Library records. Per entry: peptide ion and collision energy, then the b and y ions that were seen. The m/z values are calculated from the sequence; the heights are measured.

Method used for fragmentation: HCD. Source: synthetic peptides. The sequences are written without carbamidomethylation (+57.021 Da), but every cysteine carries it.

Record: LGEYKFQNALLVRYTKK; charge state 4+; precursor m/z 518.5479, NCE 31
653.37 | 100 y16 3+
740.94 | 29 y12 2+
591.35 | 22 y14 3+
147.11 | 19 y1
171.11 | 15 b2
536.99 | 11 y13 3+
603.37 | 9 y10 2+
804.98 | 9 y13 2+
634.36 | 8 y15 3+
667.40 | 8 y11 2+
510.83 | 7 y8 2+
300.16 | 4 b3
454.29 | 4 y7 2+
546.35 | 4 y9 2+
794.49 | 4 y6
886.51 | 4 y14 2+
275.21 | 3 y2
642.36 | 3 b16 3+
695.42 | 2 y5
1020.66 | 2 y8
397.75 | 1 y6 2+
1051.52 | 1 b9

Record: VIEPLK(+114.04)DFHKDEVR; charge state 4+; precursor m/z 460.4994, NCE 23
499.93 | 100 y11 3+
749.39 | 50 y11 2+
580.64 | 31 y13 3+
542.95 | 30 y12 3+
213.16 | 28 b2
523.26 | 18 y8 2+
644.33 | 16 y9 2+
465.74 | 15 y7 2+
342.20 | 7 b3
700.87 | 7 y10 2+
467.58 | 6 y10 3+
274.19 | 5 y2
555.63 | 5 b13 3+
429.89 | 4 y9 3+
646.35 | 4 y5
392.21 | 3 y6 2+
813.92 | 3 y12 2+
323.68 | 2 y5 2+
175.12 | 1 y1
439.26 | 1 b4

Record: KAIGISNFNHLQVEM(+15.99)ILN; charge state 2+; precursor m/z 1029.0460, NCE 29
849.94 | 100 b15 2+
906.48 | 68 b16 2+
963.02 | 40 b17 2+
776.42 | 37 b14 2+
662.36 | 19 b12 2+
483.33 | 16 b5
711.90 | 14 b13 2+
1195.66 | 12 b11
1323.72 | 12 b12
313.22 | 10 b3
1082.57 | 10 b10
506.26 | 6 y4
945.52 | 6 b9
370.24 | 5 b4
1422.79 | 5 b13
570.36 | 4 b6
929.48 | 4 y16 2+
598.33 | 3 b11 2+
831.47 | 3 b8

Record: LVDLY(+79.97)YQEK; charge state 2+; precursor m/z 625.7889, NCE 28
1038.42 | 100 y7
213.16 | 21 b2
810.31 | 21 y5
923.39 | 18 y6
328.19 | 15 b3
1137.49 | 12 y8
147.11 | 11 y1
567.28 | 11 y4
519.71 | 3 y7 2+
569.25 | 3 y8 2+
276.16 | 2 y2

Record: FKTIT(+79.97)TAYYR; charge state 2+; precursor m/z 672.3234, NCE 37
276.17 | 100 b2
673.33 | 81 y5
175.12 | 49 y1
572.28 | 41 y4
377.22 | 39 b3
338.18 | 21 y2
501.25 | 19 y3
484.22 | 17 y7 2+
1068.48 | 12 y8
598.79 | 7 y9 2+
490.30 | 5 b4

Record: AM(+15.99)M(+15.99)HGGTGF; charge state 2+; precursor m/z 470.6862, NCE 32
166.09 | 100 y1
223.11 | 53 y2
775.29 | 18 b8
617.22 | 10 b6
718.26 | 10 b7
722.29 | 10 y7
219.08 | 6 b2
324.16 | 6 y3
503.17 | 6 b4
575.26 | 5 y6
560.20 | 3 b5
869.33 | 3 y8
359.64 | 2 b7 2+
366.12 | 2 b3
388.15 | 2 b8 2+
309.11 | 1 b6 2+
435.17 | 1 y8 2+
438.20 | 1 y5

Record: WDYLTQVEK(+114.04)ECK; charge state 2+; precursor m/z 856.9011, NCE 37
302.11 | 100 b2
678.32 | 43 y4
807.37 | 39 y5
1135.54 | 39 y8
307.14 | 36 y2
465.18 | 33 b3
906.43 | 33 y6
147.11 | 17 y1
1034.49 | 17 y7
436.19 | 15 y3
1248.63 | 11 y9

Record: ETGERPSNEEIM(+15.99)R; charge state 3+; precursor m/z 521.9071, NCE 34
667.31 | 100 y11 2+
435.24 | 79 y3
322.15 | 52 y2
564.28 | 52 y4
175.12 | 35 y1
693.32 | 25 y5
574.28 | 23 y9 2+
717.84 | 23 y12 2+
638.80 | 10 y10 2+
218.12 | 8 y3 2+
231.10 | 8 b2
807.37 | 8 y6
871.39 | 6 b8
991.45 | 6 y8
894.40 | 4 y7
496.23 | 2 y8 2+
1000.43 | 2 b9

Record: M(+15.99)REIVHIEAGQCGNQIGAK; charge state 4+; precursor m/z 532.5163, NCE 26
640.82 | 100 b11 2+
576.80 | 80 b10 2+
687.38 | 55 y7
548.28 | 38 b9 2+
275.17 | 34 y3
630.36 | 24 y6
512.77 | 23 b8 2+
847.41 | 23 y8
388.26 | 21 y4
580.60 | 19 b15 3+
424.21 | 18 y8 2+
516.31 | 16 y5
391.70 | 11 b6 2+
427.55 | 11 b11 3+
720.84 | 11 b12 2+
147.11 | 9 y1
870.40 | 9 b15 2+
749.35 | 8 b13 2+
448.24 | 7 b7 2+
480.90 | 7 b12 3+
645.34 | 6 b5
806.37 | 6 b14 2+
218.15 | 5 y2
782.40 | 5 b6
537.92 | 4 b14 3+
315.68 | 3 y6 2+
344.19 | 3 y7 2+
618.30 | 3 b16 3+
895.48 | 3 b7
499.90 | 1 b13 3+

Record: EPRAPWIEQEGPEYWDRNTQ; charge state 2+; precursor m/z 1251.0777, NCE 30
1186.56 | 100 y19 2+
518.27 | 22 y4
1178.04 | 12 b19 2+
1265.55 | 9 y10
982.44 | 6 y7
1236.60 | 6 b10
979.50 | 3 b8
1107.56 | 3 b9
1138.03 | 3 y18 2+

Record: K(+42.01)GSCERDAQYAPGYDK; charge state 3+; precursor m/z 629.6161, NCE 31
579.28 | 100 y5
858.87 | 75 y15 2+
537.74 | 42 b9 2+
830.36 | 42 y14 2+
650.31 | 27 y6
482.22 | 26 y4
813.38 | 21 y7
1074.46 | 18 b9
228.13 | 17 b2
262.14 | 17 y2
290.14 | 14 y5 2+
619.27 | 14 b10 2+
786.84 | 14 y13 2+
946.40 | 14 b8
147.11 | 12 y1
473.71 | 11 b8 2+
315.17 | 9 b3
438.19 | 9 b7 2+
1308.56 | 9 b11
425.20 | 6 y3
706.83 | 6 y12 2+
642.30 | 5 y11 2+
654.79 | 5 b11 2+
875.37 | 5 b7
1237.53 | 4 b10
941.44 | 3 y8
1012.47 | 3 y9
325.66 | 2 y6 2+
380.67 | 2 b6 2+
1127.50 | 2 y10

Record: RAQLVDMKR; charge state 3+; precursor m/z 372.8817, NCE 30
356.20 | 100 b3
549.28 | 100 y4
469.29 | 86 b4
175.12 | 68 y1
434.25 | 43 y3
217.63 | 29 y3 2+
303.21 | 25 y2
648.35 | 25 y5
683.38 | 18 b6
178.61 | 11 b3 2+
228.15 | 11 b2
275.14 | 7 y4 2+
568.36 | 4 b5

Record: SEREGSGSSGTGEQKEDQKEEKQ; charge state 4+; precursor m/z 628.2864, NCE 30
738.35 | 100 y12 2+
861.36 | 85 b17 2+
817.39 | 79 y14 2+
860.90 | 59 y15 2+
703.30 | 56 b7
395.21 | 54 y6 2+
790.33 | 54 b8
788.88 | 51 y13 2+
147.08 | 44 y1
574.27 | 44 y15 3+
545.26 | 31 y14 3+
788.69 | 31 b22 3+
526.25 | 26 y13 3+
934.39 | 26 b10
646.28 | 23 b6
877.36 | 21 b9
492.57 | 18 y12 3+
533.26 | 18 y4
709.84 | 18 y11 2+
603.28 | 15 y16 3+
645.32 | 15 y10 2+
808.37 | 15 y22 3+
275.17 | 13 y2
404.21 | 13 y3
559.25 | 13 b5
904.44 | 13 y7
395.67 | 10 b8 2+
452.72 | 10 y7 2+
518.22 | 10 b11 2+
581.29 | 10 y9 2+
661.35 | 10 y5
217.08 | 8 b2
467.70 | 8 b10 2+
622.29 | 8 y17 3+
765.35 | 8 y21 3+
1035.43 | 8 b11
323.64 | 5 b6 2+
331.18 | 5 y5 2+
352.15 | 5 b7 2+
439.19 | 5 b9 2+
502.23 | 5 b4
745.99 | 5 b21 3+
803.85 | 5 b16 2+
1221.50 | 5 b13
651.30 | 3 y18 3+
925.39 | 3 b18 2+
1033.48 | 3 y8

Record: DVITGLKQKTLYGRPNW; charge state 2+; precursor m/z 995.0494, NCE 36
215.10 | 100 b2
1006.51 | 91 y8
1262.66 | 79 y10
1134.61 | 75 y9
792.38 | 49 y6
486.26 | 43 b5
905.46 | 40 y7
1390.76 | 35 y11
328.19 | 34 b3
629.32 | 33 y5
888.00 | 30 y15 2+
416.19 | 26 y3
831.46 | 24 y14 2+
429.23 | 21 b4
695.88 | 19 y11 2+
599.34 | 14 b6
787.46 | 12 b14 2+
855.49 | 12 b8
1560.86 | 11 y13
567.81 | 10 y9 2+
893.00 | 10 b16 2+